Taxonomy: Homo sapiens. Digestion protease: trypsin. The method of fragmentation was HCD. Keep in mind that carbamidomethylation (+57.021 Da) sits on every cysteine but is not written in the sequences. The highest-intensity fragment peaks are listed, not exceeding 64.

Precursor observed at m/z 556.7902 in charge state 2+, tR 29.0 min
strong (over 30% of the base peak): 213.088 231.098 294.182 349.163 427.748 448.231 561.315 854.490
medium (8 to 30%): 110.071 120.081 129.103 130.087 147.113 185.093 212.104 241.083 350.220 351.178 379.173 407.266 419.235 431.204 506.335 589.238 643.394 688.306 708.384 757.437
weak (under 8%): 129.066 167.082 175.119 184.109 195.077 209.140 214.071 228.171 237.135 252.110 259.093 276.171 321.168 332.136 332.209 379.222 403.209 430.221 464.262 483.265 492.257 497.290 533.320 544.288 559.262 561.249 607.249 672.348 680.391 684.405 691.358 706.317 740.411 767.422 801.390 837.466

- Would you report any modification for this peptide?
  Yes. Modification list: acetylation on the N-terminus.

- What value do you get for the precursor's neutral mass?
  From (m/z − 1.00728) × 2 we get 1111.566 Da.

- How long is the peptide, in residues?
  Residue count: 9.

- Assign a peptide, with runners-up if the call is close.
  [+42.0106]-SEPNHVIFK (0.99)

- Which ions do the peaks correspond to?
  147.113  y1
294.182  y2
407.266  y3
506.335  y4
643.394  y5
757.437  y6
379.222  y6++
854.490  y7
427.748  y7++
259.093  b2
607.249  b5
706.317  b6
129.103  y1-H2O
130.087  y1-NH3
276.171  y2-H2O
740.411  y6-NH3
837.466  y7-NH3
419.235  y7-NH3++
483.265  y8-H2O++
241.083  b2-H2O
589.238  b5-H2O
688.306  b6-H2O
801.390  b7-H2O
231.098  a2
184.109  internal PN-CO
209.140  internal HV-CO
212.104  internal PN
237.135  internal HV
252.110  internal NH
349.163  internal PNH
350.220  internal HVI
351.178  internal NHV
448.231  internal PNHV
464.262  internal NHVI
497.290  internal HVIF
561.315  internal PNHVI
708.384  internal PNHVIF
110.071  imm(H)
120.081  imm(F)

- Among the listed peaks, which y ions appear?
  y1, y2, y3, y4, y5, y6 and y7.

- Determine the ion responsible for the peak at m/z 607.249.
  Peak m/z 607.249 -> b5: the first 5 residues (SEPNH), charge 1+.

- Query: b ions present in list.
  b2, b5 and b6.

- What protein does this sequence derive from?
  S-arrestin (SAG, P10523), residues 10 to 18.